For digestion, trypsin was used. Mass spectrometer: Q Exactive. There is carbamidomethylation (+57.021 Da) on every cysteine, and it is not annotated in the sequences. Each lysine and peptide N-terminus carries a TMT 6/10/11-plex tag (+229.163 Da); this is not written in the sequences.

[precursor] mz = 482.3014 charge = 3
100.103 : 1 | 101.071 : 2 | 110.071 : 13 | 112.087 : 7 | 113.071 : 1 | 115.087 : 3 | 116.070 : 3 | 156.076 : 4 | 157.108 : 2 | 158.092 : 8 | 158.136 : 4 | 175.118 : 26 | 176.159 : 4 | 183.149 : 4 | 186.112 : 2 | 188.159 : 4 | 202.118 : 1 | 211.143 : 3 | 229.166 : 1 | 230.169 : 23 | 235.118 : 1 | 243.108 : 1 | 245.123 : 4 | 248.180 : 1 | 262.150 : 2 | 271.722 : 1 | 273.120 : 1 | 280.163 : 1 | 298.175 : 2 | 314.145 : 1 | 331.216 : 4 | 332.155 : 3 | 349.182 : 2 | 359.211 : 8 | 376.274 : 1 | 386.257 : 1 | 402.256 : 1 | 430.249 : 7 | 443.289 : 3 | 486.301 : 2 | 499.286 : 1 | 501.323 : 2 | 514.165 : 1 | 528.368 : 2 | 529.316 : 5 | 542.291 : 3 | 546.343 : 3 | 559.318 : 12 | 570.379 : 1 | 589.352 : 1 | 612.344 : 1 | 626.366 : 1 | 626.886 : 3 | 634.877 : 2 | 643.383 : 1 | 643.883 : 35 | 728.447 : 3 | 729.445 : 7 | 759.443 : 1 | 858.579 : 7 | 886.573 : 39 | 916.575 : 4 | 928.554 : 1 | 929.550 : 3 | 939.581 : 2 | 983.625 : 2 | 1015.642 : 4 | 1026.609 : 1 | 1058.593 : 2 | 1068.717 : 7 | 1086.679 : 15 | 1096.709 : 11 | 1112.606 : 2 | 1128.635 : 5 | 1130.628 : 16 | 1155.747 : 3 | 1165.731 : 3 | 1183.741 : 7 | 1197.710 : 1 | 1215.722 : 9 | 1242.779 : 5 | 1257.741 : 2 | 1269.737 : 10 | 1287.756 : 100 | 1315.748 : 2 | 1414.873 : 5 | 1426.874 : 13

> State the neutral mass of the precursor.
Neutral mass: 1443.882 Da; formula: (m/z − 1.00728) × 3.

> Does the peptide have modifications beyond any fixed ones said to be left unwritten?
No modification to report.

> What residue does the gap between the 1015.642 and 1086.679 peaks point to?
It works out to 71.037, which fits alanine (A) (residue mass 71.037).

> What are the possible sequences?
1. EAVKPLSSR [firm]

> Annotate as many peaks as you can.
886.573 (b4), 175.118 (y1), 230.169 (intact tag), 1086.679 (y8), 559.318 (y5), 1096.709 (b6), 359.211 (b1), 158.092 (y1-NH3), 858.579 (a4), 1183.741 (b7), 430.249 (b2), 112.087 (imm(R-NH3)), 1068.717 (a6), 529.316 (b3), 1015.642 (y7), 331.216 (a1), 245.123 (y2-NH3), 916.575 (y6), 542.291 (y5-NH3), 1155.747 (a7), 332.155 (y3-NH3), 1165.731 (b7-H2O), 626.886 (b8-H2O^2+), 349.182 (y3), 298.175 (int(PLS)), 262.150 (y2), 528.368 (int(AVK)), 157.108 (y1-H2O), 983.625 (b5), 501.323 (a3), 280.163 (y5^2+), 402.256 (a2)

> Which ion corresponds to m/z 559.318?
m/z 559.318: y5, the last 5 residues (PLSSR), charge 1+.